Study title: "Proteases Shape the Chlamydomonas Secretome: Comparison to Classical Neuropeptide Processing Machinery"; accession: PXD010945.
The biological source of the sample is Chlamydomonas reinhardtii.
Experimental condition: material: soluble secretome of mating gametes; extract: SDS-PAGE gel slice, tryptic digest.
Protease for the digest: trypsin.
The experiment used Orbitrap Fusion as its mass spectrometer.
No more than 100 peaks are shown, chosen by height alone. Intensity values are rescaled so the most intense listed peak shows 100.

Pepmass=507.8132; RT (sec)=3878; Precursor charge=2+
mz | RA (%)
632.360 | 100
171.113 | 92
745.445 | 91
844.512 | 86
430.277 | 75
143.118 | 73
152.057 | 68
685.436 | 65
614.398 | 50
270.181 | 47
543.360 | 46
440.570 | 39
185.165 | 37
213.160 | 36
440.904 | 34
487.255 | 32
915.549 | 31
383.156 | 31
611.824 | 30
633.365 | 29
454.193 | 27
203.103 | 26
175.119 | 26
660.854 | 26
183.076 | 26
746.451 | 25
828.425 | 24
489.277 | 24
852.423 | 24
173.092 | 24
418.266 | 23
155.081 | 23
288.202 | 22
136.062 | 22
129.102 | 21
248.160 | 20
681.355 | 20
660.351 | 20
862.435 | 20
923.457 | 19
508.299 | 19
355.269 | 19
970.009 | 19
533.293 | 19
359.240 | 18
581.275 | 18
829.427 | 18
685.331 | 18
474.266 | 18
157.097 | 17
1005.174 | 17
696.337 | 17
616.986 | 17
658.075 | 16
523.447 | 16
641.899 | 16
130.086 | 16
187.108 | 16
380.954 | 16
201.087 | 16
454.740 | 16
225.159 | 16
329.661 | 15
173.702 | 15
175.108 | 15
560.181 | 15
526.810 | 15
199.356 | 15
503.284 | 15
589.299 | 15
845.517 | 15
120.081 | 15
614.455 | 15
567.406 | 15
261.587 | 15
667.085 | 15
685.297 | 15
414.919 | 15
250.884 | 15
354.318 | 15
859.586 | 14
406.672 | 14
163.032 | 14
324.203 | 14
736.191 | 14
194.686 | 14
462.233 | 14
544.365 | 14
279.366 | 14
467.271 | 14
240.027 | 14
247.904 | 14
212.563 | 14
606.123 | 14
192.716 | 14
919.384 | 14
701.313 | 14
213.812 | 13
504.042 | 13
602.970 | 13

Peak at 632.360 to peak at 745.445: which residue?
A gap of 113.085 fits leucine or isoleucine (L/I), residue mass 113.084.

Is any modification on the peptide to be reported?
None to report.

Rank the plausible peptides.
VAVIVDAVTK
Probability correct: 99%

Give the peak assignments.
y1-H2O at 129.102, y1-NH3 at 130.086, a2 at 143.118, b2 at 171.113, y2 at 248.160, b3 at 270.181, y4 at 418.266, y5 at 533.293, y6 at 632.360, y6 M+1 at 633.365, y7 at 745.445, y7 M+1 at 746.451, y8 at 844.512, y8 M+1 at 845.517, y9 at 915.549
Apparently also in the isolation window: EAEAALAALR (2+, m/z 507.78): y1 at 175.119, b2 at 201.087, y2 at 288.202, y3 at 359.240, y4 at 430.277, y5 at 543.360, y6 at 614.398, y7 at 685.436